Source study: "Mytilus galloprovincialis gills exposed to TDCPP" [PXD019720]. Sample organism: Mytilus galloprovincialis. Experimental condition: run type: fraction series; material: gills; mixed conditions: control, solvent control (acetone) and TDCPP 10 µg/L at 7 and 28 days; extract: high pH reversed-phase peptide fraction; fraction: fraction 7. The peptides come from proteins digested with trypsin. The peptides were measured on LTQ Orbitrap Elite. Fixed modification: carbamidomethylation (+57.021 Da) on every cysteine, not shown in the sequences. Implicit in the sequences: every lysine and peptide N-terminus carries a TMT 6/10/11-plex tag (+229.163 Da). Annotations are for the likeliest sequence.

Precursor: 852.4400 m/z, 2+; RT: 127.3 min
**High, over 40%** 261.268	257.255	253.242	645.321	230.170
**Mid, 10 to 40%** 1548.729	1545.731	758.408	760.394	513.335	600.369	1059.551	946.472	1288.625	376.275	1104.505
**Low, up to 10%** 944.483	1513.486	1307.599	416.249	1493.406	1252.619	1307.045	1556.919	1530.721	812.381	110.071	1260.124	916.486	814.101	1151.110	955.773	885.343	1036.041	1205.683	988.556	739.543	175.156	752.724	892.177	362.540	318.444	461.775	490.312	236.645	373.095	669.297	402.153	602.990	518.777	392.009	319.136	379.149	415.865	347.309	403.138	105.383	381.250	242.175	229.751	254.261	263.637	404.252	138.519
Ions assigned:
376.28	y1 +K
513.34	y2 +H
600.37	y3 +S
760.39	y4 +C
946.47	y5 +W
1059.55	y6 +L
1288.63	y8 +ND
416.25	b1 +W
645.32	b3 +ND
758.41	b4 +L
944.48	b5 +W
1104.51	b6 +C
916.49	a5
110.07	imm H
230.17	whole tag
Top hit: WNDLWCSHK
Chance of being right: 99%
PTMs: only the fixed ones; Molecular formula: C72[13C]8H116N18[15N]2O19S; Theoretical neutral mass: 1702.8655 Da; Precursor mass error: -0.1 ppm; Protein match: C-type lectin domain-containing protein (MGAL_10B066371, A0A8B6DQ42); Residues: 160-168; Taxon: Mytilus galloprovincialis; Stretches of unproven order: N2-D3